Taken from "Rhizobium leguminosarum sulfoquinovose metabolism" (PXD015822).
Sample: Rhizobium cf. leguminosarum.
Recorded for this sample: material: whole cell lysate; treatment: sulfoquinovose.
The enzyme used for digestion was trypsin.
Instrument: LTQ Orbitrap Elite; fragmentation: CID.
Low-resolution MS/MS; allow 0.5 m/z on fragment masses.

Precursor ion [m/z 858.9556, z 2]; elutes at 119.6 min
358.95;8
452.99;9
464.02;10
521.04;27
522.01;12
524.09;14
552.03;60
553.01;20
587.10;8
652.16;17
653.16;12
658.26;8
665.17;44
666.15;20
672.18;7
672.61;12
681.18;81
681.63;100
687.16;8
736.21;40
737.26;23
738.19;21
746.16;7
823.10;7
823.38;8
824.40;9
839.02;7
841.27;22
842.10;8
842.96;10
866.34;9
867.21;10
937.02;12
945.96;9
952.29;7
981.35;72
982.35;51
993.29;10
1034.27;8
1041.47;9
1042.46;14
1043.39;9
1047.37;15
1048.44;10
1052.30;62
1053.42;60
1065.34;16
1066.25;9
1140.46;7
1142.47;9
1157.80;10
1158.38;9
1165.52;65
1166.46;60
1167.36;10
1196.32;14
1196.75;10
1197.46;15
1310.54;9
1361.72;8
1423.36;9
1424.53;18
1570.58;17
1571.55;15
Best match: [Gln->pyro-Glu]-QMLPVLADTLMGGLFK - 99%
Modified residues: cyclisation to pyroglutamate on the N-terminus; Error: -1.4 ppm; Bond coverage: 12 of 15; Source protein: DUF937 domain-containing protein (HLI17_32205, A0A7Y2W8Z1); Residues: 121-136; Neutral mass: 1715.897 Da
Fragment assignments:
681.63 → y13(2+)
981.35 → y9
1165.52 → y11
1052.30 → y10
552.03 → b5
1166.46 → y11 13C
982.35 → y9 13C
665.17 → b6
736.21 → b7
521.04 → y5
737.26 → b7 13C
553.01 → b5 13C
666.15 → b6 13C
1570.58 → b15
652.16 → y6
1065.34 → b10
1047.37 → b10-H2O
1571.55 → b15 13C
1196.32 → b11
524.09 → a5
522.01 → y5 13C
1048.44 → b10-H2O 13C
464.02 → y4
1066.25 → b10 13C
452.99 → b4
1310.54 → b13
866.34 → y8
823.38 → a8
952.29 → b9
672.18 → y13-H2O(2+)